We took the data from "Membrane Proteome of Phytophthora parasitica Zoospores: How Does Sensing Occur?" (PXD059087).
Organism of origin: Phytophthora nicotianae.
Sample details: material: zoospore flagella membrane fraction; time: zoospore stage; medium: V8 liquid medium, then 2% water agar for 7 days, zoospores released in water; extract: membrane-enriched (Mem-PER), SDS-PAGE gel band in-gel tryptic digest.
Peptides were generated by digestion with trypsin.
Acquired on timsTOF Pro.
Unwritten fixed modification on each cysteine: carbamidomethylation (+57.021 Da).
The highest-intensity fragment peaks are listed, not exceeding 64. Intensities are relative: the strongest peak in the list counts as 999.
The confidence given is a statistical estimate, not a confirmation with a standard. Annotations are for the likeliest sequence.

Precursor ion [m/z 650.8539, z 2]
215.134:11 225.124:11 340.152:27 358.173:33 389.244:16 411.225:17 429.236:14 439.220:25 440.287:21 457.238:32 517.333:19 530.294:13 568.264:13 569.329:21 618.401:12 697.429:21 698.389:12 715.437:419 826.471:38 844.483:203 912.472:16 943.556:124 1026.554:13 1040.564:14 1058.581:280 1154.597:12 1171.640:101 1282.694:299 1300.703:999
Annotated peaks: 389.244: y3, 517.333: y4, 715.437: y6, 844.483: y7, 943.556: y8, 1058.581: y9, 1171.640: y10, 457.238: b4, 912.472: b8, 1154.597: b10, 697.429: y6-H2O, 826.471: y7-H2O, 1040.564: y9-H2O, 225.124: b2-H2O, 340.152: b3-H2O, 439.220: b4-H2O, 568.264: b5-H2O, 429.236: a4, 1300.703: prec, 440.287: int. PTKL, 569.329: int. PTKLE
First choice: ELDVEPTKLEK [secure]
Modified residues: none
Formula: C57H97N13O21
Precursor mass error: +0.8 ppm
Explained intensity: 86%
Neutral mass: 1299.693 Da
Order not shown by the fragments: P6-T7, L9-E10